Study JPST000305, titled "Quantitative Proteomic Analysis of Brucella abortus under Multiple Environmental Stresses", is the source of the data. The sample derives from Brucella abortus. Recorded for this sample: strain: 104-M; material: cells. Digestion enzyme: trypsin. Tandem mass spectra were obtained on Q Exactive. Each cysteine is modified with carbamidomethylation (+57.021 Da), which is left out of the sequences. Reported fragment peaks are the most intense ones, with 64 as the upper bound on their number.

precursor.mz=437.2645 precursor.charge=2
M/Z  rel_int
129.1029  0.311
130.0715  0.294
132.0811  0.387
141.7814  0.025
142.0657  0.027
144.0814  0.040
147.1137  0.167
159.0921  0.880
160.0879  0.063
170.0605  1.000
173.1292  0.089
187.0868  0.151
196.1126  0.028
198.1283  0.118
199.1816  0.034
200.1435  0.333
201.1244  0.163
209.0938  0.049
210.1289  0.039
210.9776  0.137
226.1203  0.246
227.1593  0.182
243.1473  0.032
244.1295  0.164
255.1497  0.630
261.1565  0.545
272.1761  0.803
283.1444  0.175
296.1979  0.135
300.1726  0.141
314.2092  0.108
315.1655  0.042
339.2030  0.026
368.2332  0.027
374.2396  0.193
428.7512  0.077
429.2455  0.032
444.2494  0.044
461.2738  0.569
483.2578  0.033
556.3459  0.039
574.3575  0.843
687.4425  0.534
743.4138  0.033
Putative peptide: WLISLNK - very strong, 99%
Monoisotopic mass: 872.5120 Da; Precursor mass error: +2.8 ppm; Intensity explained: 59%; Bond coverage: 6 of 6; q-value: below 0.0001; From protein: Nitrous-oxide reductase (nosZ, Q576Z2); Organism: Brucella abortus; Neutral mass: 872.514 Da
Marked peaks: 159.0921 imm W, 574.3575 y5, 272.1761 a2, 461.2738 y4, 261.1565 y2, 687.4425 y6, 129.1029 y1-H2O, 374.2396 y3, 147.1137 y1, 244.1295 y2-NH3, 201.1244 internal-IS, 300.1726 b2, 296.1979 internal-LIS-H2O, 314.2092 internal-LIS, 173.1292 internal-IS-CO, 428.7512 prec-NH3^2, 444.2494 y4-NH3, 315.1655 internal-SLN, 556.3459 y5-H2O, 243.1473 y2-H2O